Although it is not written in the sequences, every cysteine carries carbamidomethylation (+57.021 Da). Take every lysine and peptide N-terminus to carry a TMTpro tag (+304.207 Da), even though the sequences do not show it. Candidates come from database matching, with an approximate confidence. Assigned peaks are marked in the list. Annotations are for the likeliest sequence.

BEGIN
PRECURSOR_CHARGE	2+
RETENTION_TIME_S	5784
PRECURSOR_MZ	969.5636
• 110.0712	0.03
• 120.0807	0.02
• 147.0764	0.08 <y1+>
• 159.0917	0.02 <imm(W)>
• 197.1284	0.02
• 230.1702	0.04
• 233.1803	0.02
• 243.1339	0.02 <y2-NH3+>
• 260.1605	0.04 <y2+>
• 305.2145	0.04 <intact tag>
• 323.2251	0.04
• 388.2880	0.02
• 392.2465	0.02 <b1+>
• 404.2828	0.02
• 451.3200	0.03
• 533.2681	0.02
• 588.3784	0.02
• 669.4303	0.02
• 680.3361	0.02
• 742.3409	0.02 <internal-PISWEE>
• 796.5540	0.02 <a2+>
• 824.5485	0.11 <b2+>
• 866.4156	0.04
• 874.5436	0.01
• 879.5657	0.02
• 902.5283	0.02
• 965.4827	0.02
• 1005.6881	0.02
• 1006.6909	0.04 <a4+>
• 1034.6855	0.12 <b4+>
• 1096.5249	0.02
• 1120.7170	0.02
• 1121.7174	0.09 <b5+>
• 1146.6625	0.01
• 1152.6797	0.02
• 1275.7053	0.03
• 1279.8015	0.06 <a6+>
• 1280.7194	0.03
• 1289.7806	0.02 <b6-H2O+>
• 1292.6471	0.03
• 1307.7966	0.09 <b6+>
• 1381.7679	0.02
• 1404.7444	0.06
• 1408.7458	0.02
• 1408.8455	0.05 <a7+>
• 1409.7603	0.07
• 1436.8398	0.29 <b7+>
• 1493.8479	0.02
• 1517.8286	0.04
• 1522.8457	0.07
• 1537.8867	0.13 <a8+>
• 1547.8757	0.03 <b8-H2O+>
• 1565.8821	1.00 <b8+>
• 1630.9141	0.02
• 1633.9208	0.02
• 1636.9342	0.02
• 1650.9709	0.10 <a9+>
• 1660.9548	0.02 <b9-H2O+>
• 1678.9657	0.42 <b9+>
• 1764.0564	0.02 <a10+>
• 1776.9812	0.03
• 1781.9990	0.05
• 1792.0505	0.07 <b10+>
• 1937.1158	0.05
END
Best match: SKPISWEELLQ
ID confidence: 99%
Molecular formula: C77[13C]14H146N16[15N]4O25 | Theoretical neutral mass: 1937.1119 Da | Backbone bonds with an ion: 9 of 10 | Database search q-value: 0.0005 | Precursor neutral mass: 1937.113 Da | Order taken from the database: P3-I4

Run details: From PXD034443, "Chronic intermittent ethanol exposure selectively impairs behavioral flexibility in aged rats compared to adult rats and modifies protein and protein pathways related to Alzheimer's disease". The origin of the sample is Rattus norvegicus. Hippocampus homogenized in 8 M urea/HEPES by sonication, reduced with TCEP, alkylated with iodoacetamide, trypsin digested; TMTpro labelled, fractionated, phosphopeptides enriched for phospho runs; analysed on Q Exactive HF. The sample: material: hippocampus; time: young adult (8 weeks old at start); tmt mix: ethanol gavage and water gavage rats; fraction: 9. The proteins were cleaved with trypsin. Tandem mass spectra were obtained on Q Exactive HF.